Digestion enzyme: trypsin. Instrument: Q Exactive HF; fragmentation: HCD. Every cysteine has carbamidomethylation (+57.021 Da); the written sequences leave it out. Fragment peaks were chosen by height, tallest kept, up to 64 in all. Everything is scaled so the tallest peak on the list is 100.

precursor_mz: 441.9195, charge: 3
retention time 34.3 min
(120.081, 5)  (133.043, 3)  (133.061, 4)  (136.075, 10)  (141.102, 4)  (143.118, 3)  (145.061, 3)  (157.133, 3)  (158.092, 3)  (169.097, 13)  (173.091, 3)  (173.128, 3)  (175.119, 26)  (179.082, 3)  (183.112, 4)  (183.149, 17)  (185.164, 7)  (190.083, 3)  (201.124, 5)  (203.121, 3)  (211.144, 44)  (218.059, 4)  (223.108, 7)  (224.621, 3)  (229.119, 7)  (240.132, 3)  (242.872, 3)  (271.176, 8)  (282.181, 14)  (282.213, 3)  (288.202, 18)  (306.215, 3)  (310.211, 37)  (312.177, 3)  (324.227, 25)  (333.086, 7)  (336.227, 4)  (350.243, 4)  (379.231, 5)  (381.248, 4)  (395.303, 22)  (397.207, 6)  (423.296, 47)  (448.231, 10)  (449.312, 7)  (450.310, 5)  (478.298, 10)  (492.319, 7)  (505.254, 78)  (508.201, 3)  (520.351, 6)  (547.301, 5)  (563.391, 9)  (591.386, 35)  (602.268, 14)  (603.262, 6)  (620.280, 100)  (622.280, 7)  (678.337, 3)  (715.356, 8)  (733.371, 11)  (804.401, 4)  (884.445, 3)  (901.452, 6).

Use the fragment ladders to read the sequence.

At charge 3+, a precursor m/z of 441.9195 gives a neutral mass of 1322.737 Da.

y series, C-terminal residue first, counted from water plus a proton (19.018):
y1 175.119: +156.101 = R
y2 288.202: +113.083 = L/I
y3 448.231: +160.029 = C(+57.02)
y4 505.254: +57.023 = G
y5 620.280: +115.026 = D
y6 733.371: +113.091 = L/I
y7 804.401: +71.030 = A
y8 901.452: +97.051 = P
The whole peptide (MH+) lies 422.29 above the last y ion, matching a gap (residues unknown)

b series, reading in from the N-terminus, initial value a proton (1.007):
b2 211.144: +210.137 = a gap, perhaps L/I + P
b3 324.227: +113.083 = L/I
b4 423.296: +99.069 = V
b5 520.351: +97.055 = P
b6 591.386: +71.035 = A

Reading, N- to C-terminus: (210.137 Da)LVPALDGCLR (unresolved stretches are given as masses). Any L could be I.

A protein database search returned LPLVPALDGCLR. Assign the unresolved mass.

LP weighs 210.137, for the gap of 210.137.
Its calculated mass is 1322.738 Da, and the precursor gives 1322.737.

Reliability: 99%
Ions assigned: 133.043 (C(cam) immonium); 141.102 (int PA-CO); 158.092 (y1-NH3); 169.097 (int PA); 175.119 (y1); 183.149 (a2); 201.124 (int LD-CO); 211.144 (b2); 218.059 (int GC); 224.621 (y3^2); 229.119 (int LD); 271.176 (y2-NH3); 282.181 (int PAL); 288.202 (y2); 306.215 (b3-H2O); 310.211 (int PLV); 324.227 (b3); 333.086 (int DGC); 381.248 (int LVPA); 395.303 (a4); 397.207 (int PALD); 423.296 (b4); 448.231 (y3); 478.298 (int PLVPA); 505.254 (y4); 520.351 (b5); 563.391 (a6); 591.386 (b6); 602.268 (y5-H2O); 620.280 (y5); 715.356 (y6-H2O); 733.371 (y6); 804.401 (y7); 901.452 (y8)